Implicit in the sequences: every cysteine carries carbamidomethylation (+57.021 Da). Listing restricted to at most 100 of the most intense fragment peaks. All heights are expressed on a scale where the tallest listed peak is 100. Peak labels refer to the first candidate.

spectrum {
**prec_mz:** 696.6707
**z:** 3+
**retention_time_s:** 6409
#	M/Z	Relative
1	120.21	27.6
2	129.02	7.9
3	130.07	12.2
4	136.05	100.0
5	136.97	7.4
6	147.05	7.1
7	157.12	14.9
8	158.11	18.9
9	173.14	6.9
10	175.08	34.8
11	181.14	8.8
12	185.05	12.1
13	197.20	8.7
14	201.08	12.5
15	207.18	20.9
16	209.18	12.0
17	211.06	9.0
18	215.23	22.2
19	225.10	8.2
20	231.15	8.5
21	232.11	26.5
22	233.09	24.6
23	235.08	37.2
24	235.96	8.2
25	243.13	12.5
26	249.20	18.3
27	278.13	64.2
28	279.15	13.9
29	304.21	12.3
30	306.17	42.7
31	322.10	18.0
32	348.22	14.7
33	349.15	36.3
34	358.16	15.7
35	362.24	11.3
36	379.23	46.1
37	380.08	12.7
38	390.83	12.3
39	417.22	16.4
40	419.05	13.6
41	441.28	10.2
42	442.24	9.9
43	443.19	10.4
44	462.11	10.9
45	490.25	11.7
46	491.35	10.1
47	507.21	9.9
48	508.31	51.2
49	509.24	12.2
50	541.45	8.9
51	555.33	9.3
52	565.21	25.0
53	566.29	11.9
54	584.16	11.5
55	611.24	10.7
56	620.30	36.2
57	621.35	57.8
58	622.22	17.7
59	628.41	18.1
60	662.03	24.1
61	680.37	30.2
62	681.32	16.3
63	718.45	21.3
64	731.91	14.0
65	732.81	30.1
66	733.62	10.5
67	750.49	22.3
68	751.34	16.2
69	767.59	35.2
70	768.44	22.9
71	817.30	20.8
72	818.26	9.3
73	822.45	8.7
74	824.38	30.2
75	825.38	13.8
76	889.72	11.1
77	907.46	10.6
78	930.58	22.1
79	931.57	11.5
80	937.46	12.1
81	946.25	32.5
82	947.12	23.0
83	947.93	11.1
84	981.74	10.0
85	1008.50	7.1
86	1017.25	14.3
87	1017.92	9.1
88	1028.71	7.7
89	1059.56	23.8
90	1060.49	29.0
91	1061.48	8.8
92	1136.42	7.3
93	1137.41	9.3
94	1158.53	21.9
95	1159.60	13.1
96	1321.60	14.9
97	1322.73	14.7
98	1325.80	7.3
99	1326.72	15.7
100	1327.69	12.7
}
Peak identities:
ion	m/z
imm Y	136.05
b2+	278.13
y3+	379.23
b3+	349.15
y1+	175.08
y5+	680.37
y12++	732.81
imm F	120.21
y2+	232.11
y4+	565.21
y8+	1059.56
y7+ or b8+	930.58
b10+ or y9+	1158.53
y6+	817.30
y1-NH3+	158.11
y5+ iso1	681.32
y10+	1321.60
y1-H2O+	157.12
y10+ iso1	1322.73
y3+ iso1	380.08
y4+ iso1	566.29
y3-NH3+	362.24
y6+ iso1	818.26
Sequence: YNALYAAYVELHDWFGR
Confidence in the match: 99%
Chemical formula: C100H134N24O26
Intensity explained: 34%
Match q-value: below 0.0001
From protein: Ribulokinase (MSMEI_1673, I7F995)
Position in protein: 522-538
Order taken from the database: Y1-N2, L4-Y5, Y8-V9, E10-L11

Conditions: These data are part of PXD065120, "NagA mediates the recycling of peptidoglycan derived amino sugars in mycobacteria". Organism of origin: Mycolicibacterium smegmatis. Sample details: material: whole cells; medium: Middlebrook 7H9; time: mid-exponential phase (OD600 0.8); genotype: nagA deletion mutant. Protein cleavage by trypsin. Data were collected on Orbitrap Fusion. MS2 resolution: low (0.5 m/z tolerance).